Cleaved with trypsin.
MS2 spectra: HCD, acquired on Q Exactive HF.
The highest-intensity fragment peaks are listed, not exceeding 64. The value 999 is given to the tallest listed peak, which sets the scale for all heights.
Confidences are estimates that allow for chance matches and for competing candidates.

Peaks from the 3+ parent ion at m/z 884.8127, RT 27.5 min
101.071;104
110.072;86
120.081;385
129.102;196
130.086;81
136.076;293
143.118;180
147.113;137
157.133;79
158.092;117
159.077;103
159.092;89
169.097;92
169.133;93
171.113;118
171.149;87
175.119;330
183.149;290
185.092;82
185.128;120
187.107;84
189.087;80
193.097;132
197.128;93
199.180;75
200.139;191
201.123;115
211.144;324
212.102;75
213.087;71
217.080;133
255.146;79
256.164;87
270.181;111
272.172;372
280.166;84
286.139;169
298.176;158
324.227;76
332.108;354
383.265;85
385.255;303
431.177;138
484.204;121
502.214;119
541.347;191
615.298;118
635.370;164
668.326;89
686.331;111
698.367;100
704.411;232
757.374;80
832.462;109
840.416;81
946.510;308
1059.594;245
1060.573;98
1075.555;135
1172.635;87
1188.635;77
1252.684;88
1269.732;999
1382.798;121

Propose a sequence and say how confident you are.
SEDVALAATDPSLLPLLNQYGVLPR - secure, 99%

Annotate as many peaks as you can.
y11 1269.73
y2 272.17
b3 332.11
y1 175.12
internal-LP 211.14
y8 946.51
y3 385.26
immonium Y 136.08
internal-LP-CO 183.15
y9 1059.59
y6 704.41
y5 541.35
internal-VA-CO 143.12
internal-DVA 286.14
y11++ 635.37
internal-PSL 298.18
b4 431.18
b2 217.08
b5-H2O 484.20
internal-AL 185.13
b5 502.21
b6 615.30
internal-VA 171.11
y1-NH3 158.09
internal-SL 201.12
b7 686.33
internal-GVL 270.18
y7 832.46
immonium Q 101.07
b7-H2O 668.33
internal-ALA 256.16
internal-PSL-H2O 280.17
internal-PS 185.09
b9-H2O 840.42
a2 189.09
b8 757.37
y2-NH3 255.15
internal-AL-CO 157.13
internal-LLP 324.23
internal-DP 213.09

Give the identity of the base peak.
Peak at m/z 1269.732, assigned y11: the last 11 residues (PLLNQYGVLPR), charge 1+.

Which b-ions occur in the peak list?
b2, b3, b4, b5, b6, b7 and b8.

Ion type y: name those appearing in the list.
y1, y2, y3, y5, y6, y7, y8, y9 and y11.

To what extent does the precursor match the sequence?
m/z (calc) = 884.8130; error = -0.3 ppm.